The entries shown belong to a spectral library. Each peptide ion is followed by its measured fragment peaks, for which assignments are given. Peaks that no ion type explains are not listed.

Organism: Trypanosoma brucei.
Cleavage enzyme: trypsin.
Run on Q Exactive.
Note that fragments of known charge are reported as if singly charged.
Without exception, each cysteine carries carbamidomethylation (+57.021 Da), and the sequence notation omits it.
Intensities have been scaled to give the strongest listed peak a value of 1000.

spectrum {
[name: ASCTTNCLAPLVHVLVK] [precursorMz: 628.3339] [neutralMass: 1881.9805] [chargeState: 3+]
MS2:
- 110.07, 160 = imm. H
- 129.10, 146 = y1-H2O
- 130.09, 75 = y1-NH3
- 131.08, 113 = a2
- 133.04, 228 = imm. C(cam)
- 147.11, 135 = y1
- 159.08, 91 = b2
- 301.10, 96 = b3-H2O
- 447.27, 79 = internal-PLVH
- 449.29, 59 = internal-LVHV
- 546.34, 135 = internal-PLVHV
- 595.39, 123 = y5
- 659.43, 139 = internal-PLVHVL
- 694.46, 114 = y6
- 795.28, 53 = b7
- 807.55, 55 = y7
- 904.60, 1000 = y8
- 975.64, 250 = y9
}
ID confidence: very high, 99%

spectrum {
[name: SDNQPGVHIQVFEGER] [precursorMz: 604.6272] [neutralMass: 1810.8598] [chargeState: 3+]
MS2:
- 101.07, 51 = imm. Q
- 110.07, 114 = imm. H
- 120.08, 89 = imm. F
- 155.08, 60 = internal-PG
- 175.07, 72 = a2
- 175.12, 183 = y1
- 203.07, 106 = b2
- 243.11, 67 = internal-NQ
- 304.16, 283 = y2
- 317.11, 78 = b3
- 361.18, 98 = y3
- 391.21, 110 = internal-PGVH
- 490.22, 54 = y4
- 504.29, 65 = internal-PGVHI
- 637.29, 142 = y5
- 736.36, 83 = y6
- 847.40, 50 = y7-NH3
- 864.42, 268 = y7
- 977.51, 216 = y8
- 1114.57, 352 = y9
- 1270.66, 127 = y11
- 1349.70, 86 = y12-H2O
- 1367.71, 1000 = y12
- 1478.74, 220 = y13-NH3
}
ID confidence: very high, 99%

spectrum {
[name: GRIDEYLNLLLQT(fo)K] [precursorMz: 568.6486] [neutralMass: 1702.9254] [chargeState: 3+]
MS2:
- 102.06, 173 = imm. E
- 129.10, 125 = y1-H2O
- 136.08, 454 = imm. Y
- 147.11, 74 = y1
- 258.15, 172 = y2-H2O
- 276.16, 143 = y2
- 341.22, 105 = internal-LNL
- 386.20, 105 = y3-H2O
- 387.19, 148 = y3-NH3
- 404.21, 155 = y3
- 442.24, 213 = b4
- 517.30, 580 = y4
- 543.29, 69 = a5
- 571.28, 581 = b5
- 630.38, 482 = y5
- 706.35, 268 = a6
- 734.35, 1000 = b6
- 743.47, 164 = y6
- 819.43, 167 = a7
- 840.48, 86 = y7-NH3
- 847.43, 278 = b7
- 857.51, 283 = y7
- 961.48, 573 = b8
- 1074.56, 129 = b9
}
ID confidence: high, 90%